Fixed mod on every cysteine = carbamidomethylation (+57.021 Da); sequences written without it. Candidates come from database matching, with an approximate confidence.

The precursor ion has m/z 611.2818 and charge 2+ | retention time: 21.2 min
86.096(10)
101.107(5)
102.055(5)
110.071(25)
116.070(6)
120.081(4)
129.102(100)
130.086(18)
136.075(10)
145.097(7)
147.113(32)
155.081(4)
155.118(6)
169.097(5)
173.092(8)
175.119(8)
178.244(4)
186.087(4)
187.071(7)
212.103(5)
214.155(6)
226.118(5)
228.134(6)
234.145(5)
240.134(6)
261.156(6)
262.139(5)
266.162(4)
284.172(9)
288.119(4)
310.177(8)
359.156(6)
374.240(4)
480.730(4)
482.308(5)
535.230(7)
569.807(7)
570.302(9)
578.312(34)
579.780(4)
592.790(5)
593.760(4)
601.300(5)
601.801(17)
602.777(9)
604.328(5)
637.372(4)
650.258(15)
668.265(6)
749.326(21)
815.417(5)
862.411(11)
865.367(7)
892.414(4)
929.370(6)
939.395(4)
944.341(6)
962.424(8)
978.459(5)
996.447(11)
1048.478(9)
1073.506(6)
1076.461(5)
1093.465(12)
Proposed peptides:
1. ATGEIVDNCNK with an M+1 precursor, probability 90%
Modified residues: only the fixed ones; Molecular formula: C48H81N15O20S; Backbone bonds with an ion: 7 of 10; Order not fixed by the main ion series: A1-T2, G3-E4, N8-C9
Explained peaks: 86.096 = immonium L/I | 101.107 = immonium K | 102.055 = immonium E | 129.102 = y1-H2O | 130.086 = y1-NH3 | 145.097 = a2 | 147.113 = y1 | 155.081 = b2-H2O | 173.092 = b2 | 212.103 = b3-H2O | 261.156 = y2 | 288.119 = int. TGE | 359.156 = b4 | 535.230 = y4 | 650.258 = y5 | 749.326 = y6 | 862.411 = y7 | 1048.478 = y9

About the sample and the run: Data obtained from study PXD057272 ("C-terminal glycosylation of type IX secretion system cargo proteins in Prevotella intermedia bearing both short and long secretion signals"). Species of origin: Prevotella intermedia ATCC 25611 = DSM 20706. Recorded for this sample: strain: ATCC 25611; medium: brain-heart infusion and tryptic soy broth with hemin, vitamin K and cysteine; time: 24 h growth. The peptides come from proteins digested with trypsin. Acquisition instrument: Orbitrap Fusion Lumos.